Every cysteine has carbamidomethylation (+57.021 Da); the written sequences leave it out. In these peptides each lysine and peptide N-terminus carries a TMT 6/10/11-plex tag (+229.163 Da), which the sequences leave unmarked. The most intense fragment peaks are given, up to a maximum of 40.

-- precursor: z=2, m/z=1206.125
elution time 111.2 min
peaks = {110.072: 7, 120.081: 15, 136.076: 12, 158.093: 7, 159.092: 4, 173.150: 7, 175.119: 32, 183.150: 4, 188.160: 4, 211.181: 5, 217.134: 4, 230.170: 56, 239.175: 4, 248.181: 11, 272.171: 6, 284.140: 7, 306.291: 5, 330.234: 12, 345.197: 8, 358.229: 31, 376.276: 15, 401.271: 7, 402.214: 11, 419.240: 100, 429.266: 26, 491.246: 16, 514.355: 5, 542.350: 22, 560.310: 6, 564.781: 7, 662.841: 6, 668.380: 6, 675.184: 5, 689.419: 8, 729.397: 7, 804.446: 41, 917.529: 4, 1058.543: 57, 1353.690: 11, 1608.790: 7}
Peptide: QALFDISFSDPWIAGDPFR [near certain]
Modifications: only the fixed ones
Formula: C111[13C]4H164N25[15N]O31
Monoisotopic mass: 2410.2160 Da
Intensity explained: 75%
Bonds covered: 9 of 18
Neutral mass: 2410.235 Da
Ion assignments: 120.08 is immonium F; 158.09 is y1-NH3; 159.09 is immonium W; 175.12 is y1; 230.17 is tag ion; 284.14 is int PW; 330.23 is a1; 358.23 is b1; 401.27 is a2; 402.21 is y3-NH3; 419.24 is y3; 429.27 is b2; 514.36 is a3; 542.35 is b3; 689.42 is b4; 804.45 is b5; 917.53 is b6; 1058.54 is y9; 1353.69 is b10

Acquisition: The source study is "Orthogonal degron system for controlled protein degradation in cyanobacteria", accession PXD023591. The sample is from Synechococcus elongatus PCC 7942 = FACHB-805. Sample conditions: strain: PCC 7942; method: TMT labelling, nanoLC-MS/MS Q Exactive HF-X, HCD DDA; mixed conditions: uninduced, 2 h induced, 4 h induced degron system (3 replicates each). The digesting enzyme was trypsin.